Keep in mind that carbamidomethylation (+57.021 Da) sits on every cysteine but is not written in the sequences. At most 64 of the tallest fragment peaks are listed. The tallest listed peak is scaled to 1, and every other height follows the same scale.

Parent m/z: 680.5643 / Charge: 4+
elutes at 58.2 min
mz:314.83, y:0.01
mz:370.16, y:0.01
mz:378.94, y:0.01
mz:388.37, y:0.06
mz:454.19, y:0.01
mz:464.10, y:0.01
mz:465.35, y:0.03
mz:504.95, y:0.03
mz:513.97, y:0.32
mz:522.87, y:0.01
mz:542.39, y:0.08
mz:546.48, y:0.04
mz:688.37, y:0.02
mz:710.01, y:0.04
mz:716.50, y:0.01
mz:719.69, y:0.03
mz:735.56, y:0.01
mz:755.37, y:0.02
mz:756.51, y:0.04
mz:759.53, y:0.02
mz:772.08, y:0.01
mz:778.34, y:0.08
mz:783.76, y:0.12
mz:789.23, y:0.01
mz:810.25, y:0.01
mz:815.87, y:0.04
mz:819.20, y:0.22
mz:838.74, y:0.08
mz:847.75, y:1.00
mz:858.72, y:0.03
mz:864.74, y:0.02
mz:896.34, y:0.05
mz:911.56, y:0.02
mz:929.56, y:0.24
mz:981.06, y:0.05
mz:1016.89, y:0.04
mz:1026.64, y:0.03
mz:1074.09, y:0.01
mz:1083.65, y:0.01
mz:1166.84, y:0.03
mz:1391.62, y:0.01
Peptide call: GAP(ox)GDRGEP(ox)GPP(ox)GPAGFAGPP(ox)GADGQP(ox)GAK - 30%
Neutral mass: 2718.228 Da
Interpreted peaks:
847.75: b19++
513.97: y11++
929.56: y10
819.20: b18++
783.76: b17++ or y18-H2O++
838.74: b19-H2O++
388.37: y4
981.06: b22++
896.34: b20++
756.51: b8
1016.89: b23++
710.01: b16++
1026.64: y11
1166.84: b26++
465.35: y10++
688.37: y7
911.56: y10-H2O
759.53: y8
1083.65: y12

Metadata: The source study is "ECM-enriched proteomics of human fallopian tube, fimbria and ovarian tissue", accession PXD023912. In terms of species, the sample is from Homo sapiens. Conditions of this sample: material: ovary; clinical group: healthy; extract: ECM-enriched fraction. For digestion, trypsin was used. Instrument of acquisition: Q Exactive. Expect fragment mass errors of up to 0.5 m/z.